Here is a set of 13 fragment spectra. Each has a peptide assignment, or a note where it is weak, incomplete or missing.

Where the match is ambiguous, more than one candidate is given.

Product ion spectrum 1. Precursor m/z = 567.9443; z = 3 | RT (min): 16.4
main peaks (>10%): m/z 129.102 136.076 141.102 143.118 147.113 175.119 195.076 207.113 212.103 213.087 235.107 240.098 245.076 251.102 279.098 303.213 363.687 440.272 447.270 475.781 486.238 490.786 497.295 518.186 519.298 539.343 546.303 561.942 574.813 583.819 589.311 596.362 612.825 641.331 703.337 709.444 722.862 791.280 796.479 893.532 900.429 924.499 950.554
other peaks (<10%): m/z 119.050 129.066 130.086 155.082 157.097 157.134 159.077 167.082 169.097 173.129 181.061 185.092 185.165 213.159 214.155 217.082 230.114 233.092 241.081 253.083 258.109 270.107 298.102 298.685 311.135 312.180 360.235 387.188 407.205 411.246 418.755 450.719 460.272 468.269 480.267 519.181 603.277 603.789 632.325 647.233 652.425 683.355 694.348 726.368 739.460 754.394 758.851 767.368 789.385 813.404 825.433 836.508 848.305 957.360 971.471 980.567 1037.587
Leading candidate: QEYDESGPSIVH(cam)RK (prob. 75%)
Fragment assignments:
  147.113 y(1)+
  303.213 y(2)+
  497.295 y(3)+
  596.362 y(4)+
  298.685 y(4)++
  709.444 y(5)+
  796.479 y(6)+
  893.532 y(7)+
  447.270 y(7)++
  950.554 y(8)+
  475.781 y(8)++
  1037.587 y(9)+
  519.298 y(9)++
  583.819 y(10)++
  641.331 y(11)++
  722.862 y(12)++
  258.109 b(2)+
  129.102 y(1)-H2O+
  130.086 y(1)-NH3+
  480.267 y(3)-NH3+
  574.813 y(10)-H2O++
  632.325 y(11)-H2O++
  240.098 b(2)-H2O+
  241.081 b(2)-NH3+
  518.186 b(4)-H2O+
  647.233 b(5)-H2O+
  791.280 b(7)-H2O+
  230.114 a(2)+
  561.942 precursor-H2O+++
  155.082 internal-GP
  157.097 internal-PS-CO
  167.082 internal-PS-H2O
  185.092 internal-PS
  185.165 internal-IV-CO
  213.159 internal-IV
  217.082 internal-ES
  245.076 internal-DE
  251.102 internal-YD-CO
  279.098 internal-YD
  136.076 imm Y

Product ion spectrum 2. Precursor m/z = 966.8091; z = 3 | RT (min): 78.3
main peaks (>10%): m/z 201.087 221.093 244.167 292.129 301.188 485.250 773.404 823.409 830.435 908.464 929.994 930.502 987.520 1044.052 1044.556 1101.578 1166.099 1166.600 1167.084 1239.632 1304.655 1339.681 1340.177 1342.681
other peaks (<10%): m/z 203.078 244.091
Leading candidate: GYAEFEDLDSLLSALSLNEESLGNRR (prob. 90%)
Chemical formula: C124H196N34O46
Calculated mass: 2897.4043 Da
Precursor mass error: +0.4 ppm
Fragment assignments:
  773.404 y(14)++
  929.994 y(17)++
  987.520 y(18)++
  1044.052 y(19)++
  1101.578 y(20)++
  1166.099 y(21)++
  1239.632 y(22)++
  1339.681 y(24)++
  221.093 b(2)+
  292.129 b(3)+
  201.087 internal-AE
  244.091 internal-NE
  930.502 y(17)++ iso1
  1044.556 y(19)++ iso1
  1166.600 y(21)++ iso1
  1340.177 y(24)++ iso1

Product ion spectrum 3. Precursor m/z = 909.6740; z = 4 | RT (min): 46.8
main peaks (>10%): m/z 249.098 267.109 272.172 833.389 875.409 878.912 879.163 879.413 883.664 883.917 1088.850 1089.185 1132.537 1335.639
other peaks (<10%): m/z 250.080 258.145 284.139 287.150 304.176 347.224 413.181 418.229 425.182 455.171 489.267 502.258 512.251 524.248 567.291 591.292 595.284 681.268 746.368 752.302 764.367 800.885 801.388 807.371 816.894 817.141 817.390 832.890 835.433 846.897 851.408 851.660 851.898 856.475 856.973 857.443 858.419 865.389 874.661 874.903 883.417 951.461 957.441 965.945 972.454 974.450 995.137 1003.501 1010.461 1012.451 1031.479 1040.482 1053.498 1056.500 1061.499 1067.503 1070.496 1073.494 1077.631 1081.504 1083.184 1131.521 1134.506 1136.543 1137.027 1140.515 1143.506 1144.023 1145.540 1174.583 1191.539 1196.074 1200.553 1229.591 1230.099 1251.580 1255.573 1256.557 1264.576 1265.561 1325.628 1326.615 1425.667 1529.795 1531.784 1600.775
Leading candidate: EHPWEVM(cam)PDLYFYRDPEEIEKEEQAAAEK (prob. 30%); else EHPWE(cam)VMPDLYFYRDPEEIEKEEQAAAEK (prob. 10%)
Localization is not certain.
Fragment assignments, assuming the first:
  418.229 y(4)+
  489.267 y(5)+
  746.368 y(7)+
  875.409 y(8)+
  1003.501 y(9)+
  502.258 y(9)++
  1132.537 y(10)+
  1600.775 y(14)+
  800.885 y(14)++
  858.419 y(15)++
  1229.591 y(20)++
  1335.639 y(22)++
  267.109 b(2)+
  1131.521 b(17)++
  1073.494 b(25)+++
  258.145 y(2)-H2O+
  1326.615 y(22)-H2O++
  249.098 b(2)-H2O+
  413.181 internal-PWE
  512.251 internal-PWEV
  1230.099 y(20)++ iso1

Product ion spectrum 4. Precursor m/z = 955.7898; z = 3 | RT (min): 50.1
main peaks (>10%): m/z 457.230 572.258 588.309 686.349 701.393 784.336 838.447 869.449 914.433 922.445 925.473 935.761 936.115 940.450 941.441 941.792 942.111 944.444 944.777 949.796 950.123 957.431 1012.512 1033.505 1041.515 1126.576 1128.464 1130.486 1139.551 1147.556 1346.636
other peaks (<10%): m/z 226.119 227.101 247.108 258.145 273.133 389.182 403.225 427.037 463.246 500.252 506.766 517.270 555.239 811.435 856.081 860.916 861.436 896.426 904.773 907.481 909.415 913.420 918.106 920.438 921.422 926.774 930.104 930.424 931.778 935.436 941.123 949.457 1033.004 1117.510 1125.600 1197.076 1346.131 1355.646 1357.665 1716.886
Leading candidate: not identified

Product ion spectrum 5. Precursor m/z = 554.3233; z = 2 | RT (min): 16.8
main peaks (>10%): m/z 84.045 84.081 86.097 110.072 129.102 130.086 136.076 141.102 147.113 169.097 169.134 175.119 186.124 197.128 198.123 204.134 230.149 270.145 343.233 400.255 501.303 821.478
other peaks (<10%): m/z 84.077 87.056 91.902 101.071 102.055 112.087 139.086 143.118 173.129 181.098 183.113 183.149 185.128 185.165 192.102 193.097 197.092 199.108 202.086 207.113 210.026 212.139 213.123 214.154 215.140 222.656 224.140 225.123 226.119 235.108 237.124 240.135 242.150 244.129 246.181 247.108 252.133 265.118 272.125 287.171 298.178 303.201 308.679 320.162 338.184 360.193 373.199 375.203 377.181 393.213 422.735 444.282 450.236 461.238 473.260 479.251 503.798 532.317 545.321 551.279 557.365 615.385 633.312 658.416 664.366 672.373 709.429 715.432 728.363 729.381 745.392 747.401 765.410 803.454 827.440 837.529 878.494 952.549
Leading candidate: TK(cam)YTITPVK (prob. 65%)
Fragment assignments:
  147.113 y(1)+
  246.181 y(2)+
  343.233 y(3)+
  444.282 y(4)+
  557.365 y(5)+
  658.416 y(6)+
  821.478 y(7)+
  503.798 y(8)++
  287.171 b(2)+
  450.236 b(3)+
  551.279 b(4)+
  664.366 b(5)+
  765.410 b(6)+
  129.102 y(1)-H2O+
  130.086 y(1)-NH3+
  270.145 b(2)-NH3+
  747.401 b(6)-H2O+
  422.735 b(7)-H2O++
  545.321 precursor-H2O++
  298.178 internal-TPV
  479.251 internal-YTIT
  84.081 imm K-NH3
  86.097 imm L/I
  136.076 imm Y

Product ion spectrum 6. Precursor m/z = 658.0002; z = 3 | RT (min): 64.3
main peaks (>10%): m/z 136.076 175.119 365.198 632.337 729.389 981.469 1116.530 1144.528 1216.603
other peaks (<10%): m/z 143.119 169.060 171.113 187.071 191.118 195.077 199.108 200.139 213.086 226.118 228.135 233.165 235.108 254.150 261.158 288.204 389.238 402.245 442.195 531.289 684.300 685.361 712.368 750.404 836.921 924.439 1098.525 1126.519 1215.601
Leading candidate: EGINIFLDGYVPTENLR plus a sodium ion in place of a proton (+21.982 Da), site not determined (prob. 90%)
Fragment assignments:
  175.119 y(1)+
  288.204 y(2)+
  402.245 y(3)+
  531.289 y(4)+
  632.337 y(5)+
  729.389 y(6)+
  365.198 y(6)++
  836.921 y(14)++
  187.071 b(2)+
  924.439 b(8)+
  981.469 b(9)+
  1144.528 b(10)+
  712.368 y(6)-NH3+
  169.060 b(2)-H2O+
  1126.519 b(10)-H2O+
  1116.530 a(10)+
  143.119 internal-GI-CO
  171.113 internal-GI
  199.108 internal-PT
  200.139 internal-IN-CO
  228.135 internal-IN
  233.165 internal-IF-CO
  261.158 internal-IF
  442.195 internal-PTEN
  136.076 imm Y

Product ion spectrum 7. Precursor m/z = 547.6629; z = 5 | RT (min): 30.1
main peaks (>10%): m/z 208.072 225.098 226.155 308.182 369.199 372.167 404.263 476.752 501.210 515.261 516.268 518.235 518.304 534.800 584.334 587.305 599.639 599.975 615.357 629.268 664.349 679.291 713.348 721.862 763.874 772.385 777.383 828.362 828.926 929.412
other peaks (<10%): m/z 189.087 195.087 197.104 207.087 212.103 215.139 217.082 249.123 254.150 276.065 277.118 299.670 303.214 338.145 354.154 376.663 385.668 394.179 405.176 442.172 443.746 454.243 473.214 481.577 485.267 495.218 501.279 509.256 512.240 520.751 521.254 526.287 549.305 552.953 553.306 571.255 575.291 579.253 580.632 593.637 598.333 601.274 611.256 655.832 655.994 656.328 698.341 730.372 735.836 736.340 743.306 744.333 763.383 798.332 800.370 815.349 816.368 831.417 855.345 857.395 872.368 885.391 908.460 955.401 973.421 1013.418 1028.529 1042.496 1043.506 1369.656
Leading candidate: unknown

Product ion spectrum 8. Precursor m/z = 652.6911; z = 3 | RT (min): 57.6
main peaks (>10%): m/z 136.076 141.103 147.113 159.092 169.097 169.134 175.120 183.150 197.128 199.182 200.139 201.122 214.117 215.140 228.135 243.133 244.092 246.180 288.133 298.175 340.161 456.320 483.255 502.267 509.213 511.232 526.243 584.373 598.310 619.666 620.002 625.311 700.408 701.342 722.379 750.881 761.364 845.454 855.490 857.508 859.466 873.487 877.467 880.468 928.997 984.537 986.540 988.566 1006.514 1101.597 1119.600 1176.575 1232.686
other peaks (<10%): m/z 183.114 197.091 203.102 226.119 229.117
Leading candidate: VPAGNWVLIEGVDQPIVK, carrying a sodium ion in place of a proton (+21.982 Da) at an undetermined site (prob. 90%)
Fragment assignments:
  147.113 y(1)+
  246.180 y(2)+
  456.320 y(4)+
  584.373 y(5)+
  855.490 y(8)+
  1006.514 y(9)+
  1119.600 y(10)+
  1232.686 y(11)+
  880.468 y(16)++
  928.997 y(17)++
  619.666 y(17)+++
  197.128 b(2)+
  625.311 b(6)+
  1101.597 y(10)-H2O+
  169.134 a(2)+
  226.119 internal-PAG
  340.161 internal-PAGN
  526.243 internal-PAGNW
  159.092 imm W

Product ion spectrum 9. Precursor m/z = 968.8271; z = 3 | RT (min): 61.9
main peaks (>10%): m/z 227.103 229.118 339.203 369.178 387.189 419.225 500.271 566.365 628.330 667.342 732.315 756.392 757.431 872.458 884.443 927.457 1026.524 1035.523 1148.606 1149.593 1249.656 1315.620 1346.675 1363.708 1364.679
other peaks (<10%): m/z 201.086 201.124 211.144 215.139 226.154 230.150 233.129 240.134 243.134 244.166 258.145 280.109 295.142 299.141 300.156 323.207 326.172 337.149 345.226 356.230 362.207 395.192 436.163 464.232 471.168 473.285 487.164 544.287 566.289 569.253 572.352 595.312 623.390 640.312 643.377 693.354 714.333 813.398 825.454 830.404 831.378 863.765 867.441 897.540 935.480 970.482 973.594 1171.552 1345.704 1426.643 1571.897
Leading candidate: (cam)-VTELQQQPLC(cam)TSVNTIYDNAVQGLR (prob. 75%)
Fragment assignments:
  345.226 y(3)+
  473.285 y(4)+
  572.352 y(5)+
  757.431 y(7)+
  872.458 y(8)+
  1035.523 y(9)+
  1148.606 y(10)+
  1249.656 y(11)+
  1363.708 y(12)+
  258.145 b(2)+
  387.189 b(3)+
  500.271 b(4)+
  628.330 b(5)+
  756.392 b(6)+
  884.443 b(7)+
  566.289 y(10)-NH3++
  1345.704 y(12)-H2O+
  1346.675 y(12)-NH3+
  240.134 b(2)-H2O+
  369.178 b(3)-H2O+
  230.150 a(2)+
  339.203 internal-QPL

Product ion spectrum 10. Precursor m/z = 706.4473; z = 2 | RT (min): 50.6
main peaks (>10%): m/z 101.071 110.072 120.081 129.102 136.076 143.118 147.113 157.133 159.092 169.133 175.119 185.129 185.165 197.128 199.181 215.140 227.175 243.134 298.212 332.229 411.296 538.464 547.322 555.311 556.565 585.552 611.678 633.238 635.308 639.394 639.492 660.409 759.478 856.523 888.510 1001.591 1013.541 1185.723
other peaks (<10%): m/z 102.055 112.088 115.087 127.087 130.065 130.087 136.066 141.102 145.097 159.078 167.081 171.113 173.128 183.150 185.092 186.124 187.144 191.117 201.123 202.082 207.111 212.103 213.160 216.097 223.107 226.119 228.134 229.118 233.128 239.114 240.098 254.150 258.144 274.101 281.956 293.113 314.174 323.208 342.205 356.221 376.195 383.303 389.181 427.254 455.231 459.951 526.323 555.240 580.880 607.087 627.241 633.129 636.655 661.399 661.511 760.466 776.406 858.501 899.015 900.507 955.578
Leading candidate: LIALLEVLSQK(cam)K (prob. 90%)
Chemical formula: C65H118N16O18
Calculated mass: 1410.8810 Da
Precursor mass error: -0.7 ppm
Fragment assignments:
  147.113 y(1)+
  332.229 y(2)+
  547.322 y(4)+
  660.409 y(5)+
  759.478 y(6)+
  888.510 y(7)+
  1001.591 y(8)+
  1185.723 y(10)+
  227.175 b(2)+
  298.212 b(3)+
  411.296 b(4)+
  129.102 y(1)-H2O+
  130.087 y(1)-NH3+
  199.181 a(2)+
  383.303 a(4)+
  356.221 internal-LLE
  427.254 internal-ALLE
  101.071 imm Q
  102.055 imm E

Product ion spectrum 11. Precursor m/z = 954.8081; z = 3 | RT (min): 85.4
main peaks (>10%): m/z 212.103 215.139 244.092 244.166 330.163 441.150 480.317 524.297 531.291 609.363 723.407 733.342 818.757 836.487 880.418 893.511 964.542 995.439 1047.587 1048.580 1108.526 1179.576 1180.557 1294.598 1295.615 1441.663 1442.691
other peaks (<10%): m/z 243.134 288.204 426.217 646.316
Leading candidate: (cam)-IPVIENLGATLDQFDAIDFSDNEIR (prob. 75%)
Fragment assignments:
  288.204 y(2)+
  531.291 y(4)+
  646.316 y(5)+
  733.342 y(6)+
  880.418 y(7)+
  995.439 y(8)+
  1108.526 y(9)+
  1179.576 y(10)+
  1294.598 y(11)+
  1441.663 y(12)+
  480.317 b(4)+
  609.363 b(5)+
  723.407 b(6)+
  836.487 b(7)+
  893.511 b(8)+
  964.542 b(9)+
  1047.587 b(10)-H2O+
  1048.580 b(10)-NH3+
  215.139 internal-TL
  243.134 internal-IE
  244.092 internal-EN

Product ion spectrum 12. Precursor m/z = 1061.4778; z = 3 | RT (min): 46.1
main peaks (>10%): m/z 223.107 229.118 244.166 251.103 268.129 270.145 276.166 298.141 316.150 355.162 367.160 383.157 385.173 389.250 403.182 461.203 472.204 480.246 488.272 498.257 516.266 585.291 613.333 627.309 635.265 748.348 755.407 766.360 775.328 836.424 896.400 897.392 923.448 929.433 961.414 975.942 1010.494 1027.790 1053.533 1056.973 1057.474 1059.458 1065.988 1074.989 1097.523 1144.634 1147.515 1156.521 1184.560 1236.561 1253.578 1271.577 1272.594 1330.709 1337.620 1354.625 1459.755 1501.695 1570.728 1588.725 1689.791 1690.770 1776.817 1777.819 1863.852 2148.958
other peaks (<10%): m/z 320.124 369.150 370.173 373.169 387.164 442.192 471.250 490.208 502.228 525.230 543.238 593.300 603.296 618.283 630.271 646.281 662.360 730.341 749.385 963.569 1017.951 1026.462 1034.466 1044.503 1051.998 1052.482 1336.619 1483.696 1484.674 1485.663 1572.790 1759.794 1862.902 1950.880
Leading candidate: none found

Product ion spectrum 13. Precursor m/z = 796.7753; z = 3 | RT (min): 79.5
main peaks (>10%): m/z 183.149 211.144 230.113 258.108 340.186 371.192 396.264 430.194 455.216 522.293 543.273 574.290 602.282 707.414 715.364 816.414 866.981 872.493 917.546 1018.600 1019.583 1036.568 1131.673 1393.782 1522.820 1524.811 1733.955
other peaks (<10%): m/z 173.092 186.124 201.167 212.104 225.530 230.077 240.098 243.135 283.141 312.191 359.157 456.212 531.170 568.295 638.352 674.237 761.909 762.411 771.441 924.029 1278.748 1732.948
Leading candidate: ATQELIPIEDFITPLK(cam)FLDK (prob. 75%)
Fragment assignments:
  522.293 y(4)+
  707.414 y(5)+
  917.546 y(7)+
  1018.600 y(8)+
  1131.673 y(9)+
  1278.748 y(10)+
  1393.782 y(11)+
  1522.820 y(12)+
  761.909 y(12)++
  1732.948 y(14)+
  866.981 y(14)++
  173.092 b(2)+
  430.194 b(4)+
  543.273 b(5)+
  283.141 b(3)-H2O+
  638.352 b(6)-H2O+
  183.149 internal-IP-CO
  211.144 internal-IP
  212.104 internal-TQ-H2O
  230.113 internal-TQ
  240.098 internal-QE-H2O
  243.135 internal-EL
  258.108 internal-QE
  312.191 internal-ITP
  340.186 internal-PIE
  359.157 internal-TQE
  371.192 internal-QEL
  396.264 internal-PLK(cam)
  455.216 internal-PIED
  602.282 internal-PIEDF
  715.364 internal-PIEDFI
  771.441 internal-PLK(cam)FLD
  762.411 y(12)++ iso1
  1733.955 y(14)+ iso1

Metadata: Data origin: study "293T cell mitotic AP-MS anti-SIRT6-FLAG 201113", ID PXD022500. This sample is of Homo sapiens origin. Paclitaxel-arrested 293T cells lysed, anti-FLAG immunoprecipitation, SDS-PAGE, in-gel tryptic digestion; nano-LC C18 120 min gradient, Q Exactive HF-X DDA, ion trap CID MS/MS; Sequest HT/Proteome Discoverer and SAINT scoring. Recorded for this sample: strain: HEK293T; material: cells; treatment: paclitaxel (mitotic arrest); time: mitosis; medium: DMEM with 10% fetal bovine serum; extract: anti-FLAG immunoprecipitation, in-gel digest. The protease here was trypsin. The fragmentation method was HCD.